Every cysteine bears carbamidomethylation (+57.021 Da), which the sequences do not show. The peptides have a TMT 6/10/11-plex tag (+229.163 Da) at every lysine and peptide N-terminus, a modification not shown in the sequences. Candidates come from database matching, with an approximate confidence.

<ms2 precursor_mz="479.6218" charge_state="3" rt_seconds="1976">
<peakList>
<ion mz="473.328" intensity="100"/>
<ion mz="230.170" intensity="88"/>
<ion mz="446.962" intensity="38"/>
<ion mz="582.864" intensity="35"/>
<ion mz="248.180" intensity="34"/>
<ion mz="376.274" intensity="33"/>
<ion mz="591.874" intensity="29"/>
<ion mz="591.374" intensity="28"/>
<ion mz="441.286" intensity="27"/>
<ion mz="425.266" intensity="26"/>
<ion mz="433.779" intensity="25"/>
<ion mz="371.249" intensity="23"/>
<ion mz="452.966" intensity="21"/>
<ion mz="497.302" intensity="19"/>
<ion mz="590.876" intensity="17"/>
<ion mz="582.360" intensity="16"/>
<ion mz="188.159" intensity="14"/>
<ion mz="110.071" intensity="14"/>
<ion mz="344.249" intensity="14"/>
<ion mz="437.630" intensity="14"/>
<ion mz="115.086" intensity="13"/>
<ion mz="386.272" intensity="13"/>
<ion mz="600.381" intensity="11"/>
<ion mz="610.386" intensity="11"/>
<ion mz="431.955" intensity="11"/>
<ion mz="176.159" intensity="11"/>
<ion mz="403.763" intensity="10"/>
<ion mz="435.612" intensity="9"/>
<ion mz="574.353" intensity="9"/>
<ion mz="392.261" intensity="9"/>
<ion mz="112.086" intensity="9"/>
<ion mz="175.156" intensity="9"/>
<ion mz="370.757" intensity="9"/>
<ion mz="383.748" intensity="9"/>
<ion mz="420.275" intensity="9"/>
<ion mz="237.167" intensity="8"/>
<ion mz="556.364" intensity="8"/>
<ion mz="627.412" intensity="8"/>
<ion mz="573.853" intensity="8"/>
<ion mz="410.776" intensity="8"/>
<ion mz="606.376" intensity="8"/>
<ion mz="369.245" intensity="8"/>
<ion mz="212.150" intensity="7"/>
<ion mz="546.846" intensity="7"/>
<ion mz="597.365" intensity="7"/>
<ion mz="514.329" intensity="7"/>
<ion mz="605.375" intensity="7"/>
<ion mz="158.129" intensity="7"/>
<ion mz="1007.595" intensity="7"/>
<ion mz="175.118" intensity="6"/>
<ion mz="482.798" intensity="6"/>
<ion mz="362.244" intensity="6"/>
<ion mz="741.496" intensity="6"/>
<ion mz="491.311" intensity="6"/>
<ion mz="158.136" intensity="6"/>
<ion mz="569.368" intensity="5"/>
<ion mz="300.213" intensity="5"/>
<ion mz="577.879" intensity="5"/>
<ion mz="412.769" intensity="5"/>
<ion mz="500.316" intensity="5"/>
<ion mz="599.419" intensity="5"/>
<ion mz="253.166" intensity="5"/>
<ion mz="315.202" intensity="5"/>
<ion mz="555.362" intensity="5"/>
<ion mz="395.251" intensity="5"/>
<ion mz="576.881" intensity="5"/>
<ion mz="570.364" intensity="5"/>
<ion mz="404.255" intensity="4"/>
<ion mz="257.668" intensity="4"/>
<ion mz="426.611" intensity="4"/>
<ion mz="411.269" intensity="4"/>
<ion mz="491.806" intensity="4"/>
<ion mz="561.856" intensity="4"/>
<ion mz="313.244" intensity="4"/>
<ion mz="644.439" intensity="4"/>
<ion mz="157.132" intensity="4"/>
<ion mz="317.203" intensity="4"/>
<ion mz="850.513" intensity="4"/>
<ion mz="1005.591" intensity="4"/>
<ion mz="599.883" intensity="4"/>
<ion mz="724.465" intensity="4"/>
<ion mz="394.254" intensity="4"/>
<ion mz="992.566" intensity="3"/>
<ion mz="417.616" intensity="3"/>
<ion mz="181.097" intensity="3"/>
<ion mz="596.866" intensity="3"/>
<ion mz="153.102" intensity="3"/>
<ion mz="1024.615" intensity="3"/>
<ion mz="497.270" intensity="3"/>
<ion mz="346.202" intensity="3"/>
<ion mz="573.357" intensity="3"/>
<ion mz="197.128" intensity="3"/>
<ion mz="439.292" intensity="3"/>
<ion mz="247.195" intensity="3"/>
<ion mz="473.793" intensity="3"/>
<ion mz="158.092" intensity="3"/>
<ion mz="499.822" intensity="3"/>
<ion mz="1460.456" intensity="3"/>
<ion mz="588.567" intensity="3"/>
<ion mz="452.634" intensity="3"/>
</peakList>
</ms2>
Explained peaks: y1+ 376.274, y2+ 473.328, y2++ 237.167, b1+ 386.272, b2+ 514.329, b2++ 257.668, b3+ 627.412, b4++ 392.261, y3-H3PO4+ 556.364, b2-NH3+ 497.302, b3-NH3+ 610.386, b4-NH3++ 383.748, b5-H3PO4++ 433.779, a3+ 599.419, p-H3PO4+++ 446.962, Imm-R-NH3 112.086, intact tag 230.170
Hits:
1. RQLRT[Phospho]PK [almost certain]
Chemical formula: C54[13C]8H112N17[15N]2O17P
Calculated mass: 1435.8430 Da
Mass error: +0.4 ppm
Explained intensity: 36%
Cleavages seen: 6 of 6
Protein match: Proliferation marker protein Ki-67 (MKI67, P46013)
Position in protein: 1695-1701
Precursor neutral mass: 1435.844 Da
Order not shown by the fragments: none

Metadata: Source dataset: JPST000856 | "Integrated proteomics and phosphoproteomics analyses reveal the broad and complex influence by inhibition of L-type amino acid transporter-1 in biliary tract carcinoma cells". This sample is of Homo sapiens origin. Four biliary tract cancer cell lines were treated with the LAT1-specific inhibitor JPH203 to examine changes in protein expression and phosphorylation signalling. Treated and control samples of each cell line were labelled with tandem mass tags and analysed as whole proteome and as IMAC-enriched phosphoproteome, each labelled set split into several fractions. Recorded for this sample: strain: KKU-213; material: biliary tract cancer cells; extract: IMAC phosphopeptide enrichment. The enzyme used for digestion was trypsin. Spectra were acquired on Q Exactive.